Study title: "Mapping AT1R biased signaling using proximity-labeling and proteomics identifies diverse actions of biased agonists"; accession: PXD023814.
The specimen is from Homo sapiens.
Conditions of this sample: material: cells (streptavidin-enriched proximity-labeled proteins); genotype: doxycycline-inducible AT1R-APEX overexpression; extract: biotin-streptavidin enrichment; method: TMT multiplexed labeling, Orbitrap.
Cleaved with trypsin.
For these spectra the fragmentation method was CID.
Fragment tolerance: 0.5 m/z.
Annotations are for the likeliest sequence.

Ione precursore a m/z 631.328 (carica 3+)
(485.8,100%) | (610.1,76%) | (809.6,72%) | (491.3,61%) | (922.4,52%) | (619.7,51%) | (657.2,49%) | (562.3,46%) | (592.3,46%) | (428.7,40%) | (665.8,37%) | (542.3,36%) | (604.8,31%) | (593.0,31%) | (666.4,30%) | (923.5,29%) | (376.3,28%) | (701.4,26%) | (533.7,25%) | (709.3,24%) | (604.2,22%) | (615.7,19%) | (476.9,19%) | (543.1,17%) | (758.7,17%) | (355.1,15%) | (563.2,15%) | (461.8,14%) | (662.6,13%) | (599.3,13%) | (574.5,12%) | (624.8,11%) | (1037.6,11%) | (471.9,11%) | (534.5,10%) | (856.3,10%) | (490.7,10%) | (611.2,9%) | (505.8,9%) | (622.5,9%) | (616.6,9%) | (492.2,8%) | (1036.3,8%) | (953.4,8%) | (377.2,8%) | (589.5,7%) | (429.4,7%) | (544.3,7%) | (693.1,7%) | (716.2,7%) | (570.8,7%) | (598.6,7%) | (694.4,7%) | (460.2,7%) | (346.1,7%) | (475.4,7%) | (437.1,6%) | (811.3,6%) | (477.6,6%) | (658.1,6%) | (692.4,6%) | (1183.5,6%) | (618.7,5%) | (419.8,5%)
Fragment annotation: y1+ at 376.3; y2+ at 491.3; y3+ at 562.3; y4+ at 709.3; y4++ at 355.1; y5+ at 856.3; y5++ at 428.7; y6++ at 485.8; y7++ at 542.3; y8++ at 615.7; b5+ at 809.6; b6+ at 922.4; b6++ at 461.8; b8+ at 1183.5; b8++ at 592.3; b9++ at 665.8; b10++ at 701.4; b11++ at 758.7; y6-NH3+ at 953.4; y6-H2O++ at 476.9; y1+ isotope at 377.2; y2+ isotope at 492.2; y3+ isotope at 563.2; b6+ isotope at 923.5
Candidates: {"[+229.1629]-VFDAFLNM[+15.9949]M[+15.9949]ADK[+229.1629]": 0.99}
Matched intensity: 56% | Source protein: Phosphatidylinositol 4-kinase alpha (PI4KA, P42356) | Position in protein: 943-954 | Protein's organism: Homo sapiens | Measured neutral mass: 1890.962 Da | Order not shown by the fragments: V1-A4